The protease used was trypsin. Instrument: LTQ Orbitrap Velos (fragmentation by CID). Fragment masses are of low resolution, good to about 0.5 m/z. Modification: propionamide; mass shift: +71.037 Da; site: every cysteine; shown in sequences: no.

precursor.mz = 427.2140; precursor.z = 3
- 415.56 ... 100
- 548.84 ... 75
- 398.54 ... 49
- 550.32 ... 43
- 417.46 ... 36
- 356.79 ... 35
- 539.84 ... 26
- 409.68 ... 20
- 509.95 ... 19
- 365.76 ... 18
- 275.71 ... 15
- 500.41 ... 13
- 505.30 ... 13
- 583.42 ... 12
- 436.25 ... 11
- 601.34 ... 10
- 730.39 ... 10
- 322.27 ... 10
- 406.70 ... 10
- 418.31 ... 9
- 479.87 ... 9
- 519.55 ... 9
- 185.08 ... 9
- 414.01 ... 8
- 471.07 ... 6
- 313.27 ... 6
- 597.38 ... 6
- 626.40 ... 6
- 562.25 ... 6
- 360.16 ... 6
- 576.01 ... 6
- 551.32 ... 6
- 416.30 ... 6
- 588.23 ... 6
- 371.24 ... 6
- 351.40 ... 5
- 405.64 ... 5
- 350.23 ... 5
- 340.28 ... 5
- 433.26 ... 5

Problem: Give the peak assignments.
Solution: 322.27 y2, 436.25 y3, 550.32 y4, 275.71 y4++, 340.28 y5++, 371.24 b3, 500.41 b4, 601.34 b5, 730.39 b6, 365.76 b6++, 479.87 b8++, 356.79 b6-H2O++, 551.32 y4 isotope

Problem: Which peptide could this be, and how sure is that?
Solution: KIEETENNFR
Assignment confidence: confident
Alternative assignments: nothing close